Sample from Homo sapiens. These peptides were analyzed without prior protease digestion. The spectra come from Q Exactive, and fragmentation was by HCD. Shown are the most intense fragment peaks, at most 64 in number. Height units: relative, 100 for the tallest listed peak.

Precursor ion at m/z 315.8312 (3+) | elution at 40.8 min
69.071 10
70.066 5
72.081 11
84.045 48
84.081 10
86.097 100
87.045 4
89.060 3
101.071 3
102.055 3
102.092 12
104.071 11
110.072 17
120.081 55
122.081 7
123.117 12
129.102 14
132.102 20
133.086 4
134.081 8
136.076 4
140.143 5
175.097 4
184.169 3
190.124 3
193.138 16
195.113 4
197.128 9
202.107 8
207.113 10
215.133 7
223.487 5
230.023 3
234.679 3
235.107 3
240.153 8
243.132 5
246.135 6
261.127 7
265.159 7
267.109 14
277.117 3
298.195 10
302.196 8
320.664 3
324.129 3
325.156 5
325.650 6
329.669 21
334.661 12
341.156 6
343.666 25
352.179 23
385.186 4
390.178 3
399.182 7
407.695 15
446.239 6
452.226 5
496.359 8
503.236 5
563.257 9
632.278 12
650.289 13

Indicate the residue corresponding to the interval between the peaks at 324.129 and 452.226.
The residue matching the gap of 128.097 is lysine (K), residue mass 128.095.

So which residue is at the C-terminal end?
L/I = leucine or isoleucine.

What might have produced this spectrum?
HEGKSFQL, 0.99

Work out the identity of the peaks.
* 84.045 = imm E-H2O
* 84.081 = imm K-NH3
* 86.097 = imm L/I
* 101.071 = imm Q
* 102.055 = imm E
* 110.072 = imm H
* 120.081 = imm F
* 132.102 = y1
* 207.113 = int SF-CO
* 235.107 = int SF
* 243.132 = y2-NH3
* 261.127 = b5-H2O²⁺
* 267.109 = b2
* 324.129 = b3
* 334.661 = b6-H2O²⁺
* 343.666 = b6²⁺
* 399.182 = b7-NH3²⁺
* 407.695 = b7²⁺
* 452.226 = b4

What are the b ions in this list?
b2, b3, b4, b6 and b7.

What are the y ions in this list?
y1.

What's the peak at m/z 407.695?
m/z 407.695 is assigned as b7²⁺, that is, the first 7 residues (HEGKSFQ), charge 2+.

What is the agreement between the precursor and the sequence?
By calculation the m/z is 315.8311, which means an error of +0.2 ppm.